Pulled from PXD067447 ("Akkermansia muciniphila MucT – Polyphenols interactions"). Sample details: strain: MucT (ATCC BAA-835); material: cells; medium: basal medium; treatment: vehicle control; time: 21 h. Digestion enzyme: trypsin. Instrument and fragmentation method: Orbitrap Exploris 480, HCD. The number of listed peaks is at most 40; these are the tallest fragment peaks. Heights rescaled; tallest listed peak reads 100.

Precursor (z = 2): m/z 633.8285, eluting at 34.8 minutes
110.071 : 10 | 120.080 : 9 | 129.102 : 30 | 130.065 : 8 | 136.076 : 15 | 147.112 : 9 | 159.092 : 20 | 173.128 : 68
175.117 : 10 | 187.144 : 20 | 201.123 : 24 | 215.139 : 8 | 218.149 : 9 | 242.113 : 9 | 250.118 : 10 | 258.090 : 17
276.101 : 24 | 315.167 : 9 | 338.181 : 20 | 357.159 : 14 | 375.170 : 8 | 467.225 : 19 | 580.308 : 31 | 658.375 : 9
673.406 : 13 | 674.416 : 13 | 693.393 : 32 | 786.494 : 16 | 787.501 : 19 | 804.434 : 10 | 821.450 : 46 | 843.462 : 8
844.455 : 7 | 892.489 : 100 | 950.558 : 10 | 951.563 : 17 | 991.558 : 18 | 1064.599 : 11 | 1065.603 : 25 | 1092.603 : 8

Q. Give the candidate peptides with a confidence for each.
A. ACTVAQLIEYR [almost certain, 99%]

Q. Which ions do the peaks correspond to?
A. imm(Y) (136.08), int TV-CO (173.13), y1+ (175.12), int TV (201.12), b3-H2O+ (258.09), b3+ (276.10), y2+ (338.18), b4-H2O+ (357.16), b4+ (375.17), y3+ (467.23), y4+ (580.31), y5+ (693.39), y6+ (821.45), y7+ (892.49), y8+ (991.56), y9+ (1092.60)

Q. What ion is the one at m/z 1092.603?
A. Peak m/z 1092.603 -> y9+: the last 9 residues (TVAQLIEYR), charge 1+.

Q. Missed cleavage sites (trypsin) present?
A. Missed cleavages: none.

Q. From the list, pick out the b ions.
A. b3 and b4.